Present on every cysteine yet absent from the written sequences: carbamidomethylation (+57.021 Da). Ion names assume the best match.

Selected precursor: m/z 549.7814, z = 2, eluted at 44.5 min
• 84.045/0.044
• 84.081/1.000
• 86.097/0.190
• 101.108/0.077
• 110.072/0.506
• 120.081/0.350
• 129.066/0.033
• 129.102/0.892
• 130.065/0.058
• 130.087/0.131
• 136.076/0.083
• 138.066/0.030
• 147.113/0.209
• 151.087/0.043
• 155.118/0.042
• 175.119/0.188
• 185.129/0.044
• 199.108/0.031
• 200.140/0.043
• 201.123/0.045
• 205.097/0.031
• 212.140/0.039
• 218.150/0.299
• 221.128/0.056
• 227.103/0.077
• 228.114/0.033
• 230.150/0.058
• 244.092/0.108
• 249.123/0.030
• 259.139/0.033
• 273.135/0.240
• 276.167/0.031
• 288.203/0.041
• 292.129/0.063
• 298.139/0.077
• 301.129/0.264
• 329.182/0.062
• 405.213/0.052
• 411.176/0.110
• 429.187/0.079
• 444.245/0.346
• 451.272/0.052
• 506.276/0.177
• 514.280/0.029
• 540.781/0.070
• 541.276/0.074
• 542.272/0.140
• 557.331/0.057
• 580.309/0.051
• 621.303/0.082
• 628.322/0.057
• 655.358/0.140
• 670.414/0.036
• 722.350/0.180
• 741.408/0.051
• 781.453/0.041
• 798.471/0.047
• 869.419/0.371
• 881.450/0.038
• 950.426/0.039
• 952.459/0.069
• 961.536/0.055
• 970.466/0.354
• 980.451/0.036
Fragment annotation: y1 +R = 175.119, y2 +T = 276.167, y4 +MV = 506.276, y5 +D = 621.303, y6 +T = 722.350, y7 +F = 869.419, y8 +T = 970.466, b2 +KT = 230.150, y2-NH3 = 259.139, y8-H2O = 952.459, b2-H2O = 212.140, a1 = 101.108, precursor-H2O^2 = 540.781, precursor-NH3^2 = 541.276, imm. K-NH3 = 84.081, imm. F = 120.081
Best candidate: KTFTDMVTR
Assignment confidence: confident
Mods: none
Monoisotopic mass: 1097.5539 Da
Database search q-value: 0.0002
Protein match: Imidazole glycerol phosphate synthase subunit HisF (hisF, D8DY87)
Position in protein: 64-72
Species: Segatella baroniae
Order not fixed by the main ion series: M6-V7
Likely co-fragmented peptide: HYQILPEAK (2+, m/z 549.80): y1 = 147.113, y2 = 218.150, b2 = 301.129, b3 = 429.187, y4 = 444.245, b4 = 542.272, y5 = 557.331, b5 = 655.358, y6 = 670.414, y7 = 798.471, b7 = 881.450, y8 = 961.536

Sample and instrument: The analysed material came from Segatella baroniae B14. Sample conditions: strain: B14; material: cells; medium: M2-B. The protein sample was treated with trypsin for digestion. Measured on Q Exactive HF (HCD).